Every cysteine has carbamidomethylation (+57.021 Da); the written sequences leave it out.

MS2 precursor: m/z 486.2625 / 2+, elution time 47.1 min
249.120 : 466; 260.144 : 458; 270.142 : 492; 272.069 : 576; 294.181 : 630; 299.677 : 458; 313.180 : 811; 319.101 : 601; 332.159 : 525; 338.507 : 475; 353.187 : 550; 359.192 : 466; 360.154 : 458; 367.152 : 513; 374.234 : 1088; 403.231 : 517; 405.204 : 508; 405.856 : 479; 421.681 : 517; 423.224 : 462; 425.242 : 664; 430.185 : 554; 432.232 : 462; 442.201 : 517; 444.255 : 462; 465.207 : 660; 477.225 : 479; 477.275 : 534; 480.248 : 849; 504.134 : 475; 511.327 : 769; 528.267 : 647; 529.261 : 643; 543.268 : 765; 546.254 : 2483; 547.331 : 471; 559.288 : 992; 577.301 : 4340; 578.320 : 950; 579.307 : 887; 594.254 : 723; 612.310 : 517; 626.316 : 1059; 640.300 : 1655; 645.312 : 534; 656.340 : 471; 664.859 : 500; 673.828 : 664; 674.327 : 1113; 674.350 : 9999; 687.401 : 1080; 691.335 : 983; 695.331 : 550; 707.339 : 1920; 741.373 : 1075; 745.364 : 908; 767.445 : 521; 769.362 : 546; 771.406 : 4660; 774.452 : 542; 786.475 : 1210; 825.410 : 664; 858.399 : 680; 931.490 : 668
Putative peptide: LSPPPGEFK
Probability: 99%
Lower-ranked matches: n/a
Backbone bonds with an ion: 7 of 8
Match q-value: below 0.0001
Source protein: Uncharacterized rhomboid protein P4H10.10, mitochondrial (SPBP4H10.10, Q9P7D8)
Measured neutral mass: 970.510 Da
Peak identities:
249.120 : 466 [n/a]; 260.144 : 458 [n/a]; 270.142 : 492 [n/a]; 272.069 : 576 [n/a]; 294.181 : 630 [y2]; 299.677 : 458 [n/a]; 313.180 : 811 [n/a]; 319.101 : 601 [n/a]; 332.159 : 525 [n/a]; 338.507 : 475 [n/a]; 353.187 : 550 [n/a]; 359.192 : 466 [n/a]; 360.154 : 458 [n/a]; 367.152 : 513 [n/a]; 374.234 : 1088 [n/a]; 403.231 : 517 [n/a]; 405.204 : 508 [n/a]; 405.856 : 479 [n/a]; 421.681 : 517 [n/a]; 423.224 : 462 [y3]; 425.242 : 664 [n/a]; 430.185 : 554 [n/a]; 432.232 : 462 [n/a]; 442.201 : 517 [n/a]; 444.255 : 462 [n/a]; 465.207 : 660 [n/a]; 477.225 : 479 [n/a]; 477.275 : 534 [n/a]; 480.248 : 849 [y4]; 504.134 : 475 [n/a]; 511.327 : 769 [n/a]; 528.267 : 647 [n/a]; 529.261 : 643 [n/a]; 543.268 : 765 [n/a]; 546.254 : 2483 [n/a]; 547.331 : 471 [n/a]; 559.288 : 992 [y5-H2O]; 577.301 : 4340 [y5]; 578.320 : 950 [n/a]; 579.307 : 887 [n/a]; 594.254 : 723 [n/a]; 612.310 : 517 [n/a]; 626.316 : 1059 [n/a]; 640.300 : 1655 [n/a]; 645.312 : 534 [n/a]; 656.340 : 471 [y6-H2O]; 664.859 : 500 [n/a]; 673.828 : 664 [n/a]; 674.327 : 1113 [n/a]; 674.350 : 9999 [y6]; 687.401 : 1080 [n/a]; 691.335 : 983 [n/a]; 695.331 : 550 [n/a]; 707.339 : 1920 [n/a]; 741.373 : 1075 [n/a]; 745.364 : 908 [n/a]; 767.445 : 521 [n/a]; 769.362 : 546 [n/a]; 771.406 : 4660 [y7]; 774.452 : 542 [n/a]; 786.475 : 1210 [n/a]; 825.410 : 664 [b8]; 858.399 : 680 [n/a]; 931.490 : 668 [n/a]

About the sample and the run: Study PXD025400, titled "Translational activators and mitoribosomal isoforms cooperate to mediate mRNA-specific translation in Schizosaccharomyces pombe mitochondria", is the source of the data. Sample from Schizosaccharomyces pombe 927. Sample details: material: mitochondria; extract: anti-cMyc immunoprecipitate. The peptides come from proteins digested with trypsin. Spectra were acquired on timsTOF Pro.